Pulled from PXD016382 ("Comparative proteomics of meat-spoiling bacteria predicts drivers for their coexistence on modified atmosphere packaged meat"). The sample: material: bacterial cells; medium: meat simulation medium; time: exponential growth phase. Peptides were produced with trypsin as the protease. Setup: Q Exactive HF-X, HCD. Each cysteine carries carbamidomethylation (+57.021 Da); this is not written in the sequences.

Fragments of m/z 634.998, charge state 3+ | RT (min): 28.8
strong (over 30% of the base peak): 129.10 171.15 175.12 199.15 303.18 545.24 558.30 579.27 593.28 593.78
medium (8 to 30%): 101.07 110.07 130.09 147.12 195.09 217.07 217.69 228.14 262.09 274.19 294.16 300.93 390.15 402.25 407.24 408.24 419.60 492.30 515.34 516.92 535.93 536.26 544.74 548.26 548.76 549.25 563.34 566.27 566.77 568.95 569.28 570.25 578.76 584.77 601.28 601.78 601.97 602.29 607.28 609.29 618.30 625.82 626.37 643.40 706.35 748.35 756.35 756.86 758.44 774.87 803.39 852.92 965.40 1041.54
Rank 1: VVVGHVVTCEQHPNAEK (prob. 90%)
Mods: only the fixed ones
Chemical formula: C81H131N25O26S
Backbone bonds with an ion: 8 of 16
Organism: Brochothrix thermosphacta
Neutral mass: 1901.972 Da
Order taken from the database: T8-H12, P13-E16
Matched peaks: 101.07 is immonium Q; 110.07 is immonium H; 129.10 is y1-H2O; 130.09 is y1-NH3; 147.12 is y1; 171.15 is a2; 199.15 is b2; 294.16 is int. VGH; 492.30 is b5; 535.93 is y14^3; 558.30 is y5; 601.97 is y16^3; 607.28 is y10^2; 706.35 is y12^2; 774.87 is y13^2; 803.39 is y14^2; 852.92 is y15^2
Likely interfering peptide: M[Oxidation]NQPHEEM[Oxidation]NDQLQVR (3+, m/z 634.29): 175.12 is y1; 262.09 is b2; 274.19 is y2; 390.15 is b3; 402.25 is y3; 515.34 is y4; 643.40 is y5